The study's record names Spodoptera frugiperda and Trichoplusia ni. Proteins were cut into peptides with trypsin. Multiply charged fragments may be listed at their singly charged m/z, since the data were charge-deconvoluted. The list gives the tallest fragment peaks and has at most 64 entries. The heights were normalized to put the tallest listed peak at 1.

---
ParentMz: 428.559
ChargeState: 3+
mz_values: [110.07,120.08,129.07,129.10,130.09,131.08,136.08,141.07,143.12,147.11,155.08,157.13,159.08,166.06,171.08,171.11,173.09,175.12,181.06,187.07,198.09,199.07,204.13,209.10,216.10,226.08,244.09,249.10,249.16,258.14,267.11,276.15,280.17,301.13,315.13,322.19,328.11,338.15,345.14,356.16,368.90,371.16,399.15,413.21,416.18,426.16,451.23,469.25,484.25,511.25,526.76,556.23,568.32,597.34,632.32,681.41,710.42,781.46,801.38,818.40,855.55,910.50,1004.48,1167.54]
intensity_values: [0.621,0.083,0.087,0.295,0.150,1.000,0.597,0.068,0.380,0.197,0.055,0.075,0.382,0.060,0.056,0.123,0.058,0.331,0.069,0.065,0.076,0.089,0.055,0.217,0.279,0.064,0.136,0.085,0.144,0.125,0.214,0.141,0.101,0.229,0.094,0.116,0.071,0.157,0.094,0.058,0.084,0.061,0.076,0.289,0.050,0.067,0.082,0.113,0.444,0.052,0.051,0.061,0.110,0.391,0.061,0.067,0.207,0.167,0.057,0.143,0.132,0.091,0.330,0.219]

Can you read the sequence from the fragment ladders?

Precursor m/z 428.559, charge 3+, neutral mass 1282.655 Da.

The y ladder begins at 19.018 (water plus a proton) and is read from the C-terminus:
y1 147.11: +128.09 = K
y2 276.15: +129.04 = E
y3 413.21: +137.06 = H
y4 484.25: +71.04 = A
y5 597.34: +113.09 = L/I
y6 710.42: +113.08 = L/I
y7 781.46: +71.04 = A
y8 910.50: +129.04 = E
Subtract the last y ion from the whole peptide (MH+): 373.16 = an unassigned stretch

These singly charged ions give only part of the sequence: {373.16}EALLAHEK. I and L are not distinguished.

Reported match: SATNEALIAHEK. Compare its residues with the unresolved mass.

373.16 Da is SATN, whose residues add up to 373.160.
The whole peptide comes to 1282.652 Da, against 1282.655 measured.

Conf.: 99%
Labelled peaks:
* 110.07 = H immonium
* 129.10 = y1-H2O
* 130.09 = y1-NH3
* 131.08 = a2
* 141.07 = b2-H2O
* 147.11 = y1
* 155.08 = int AT-H2O
* 159.08 = b2
* 173.09 = int AT
* 198.09 = int TN-H2O
* 209.10 = int AH
* 216.10 = int TN
* 226.08 = int NE-H2O
* 244.09 = int NE
* 249.10 = int HE-H2O
* 258.14 = y2-H2O
* 267.11 = int HE
* 276.15 = y2
* 315.13 = int NEA
* 322.19 = int IAH
* 338.15 = int AHE
* 345.14 = int TNE
* 356.16 = b4-H2O
* 413.21 = y3
* 416.18 = int ATNE
* 451.23 = int IAHE
* 484.25 = y4
* 556.23 = b6-H2O
* 597.34 = y5
* 710.42 = y6
* 781.46 = y7
* 910.50 = y8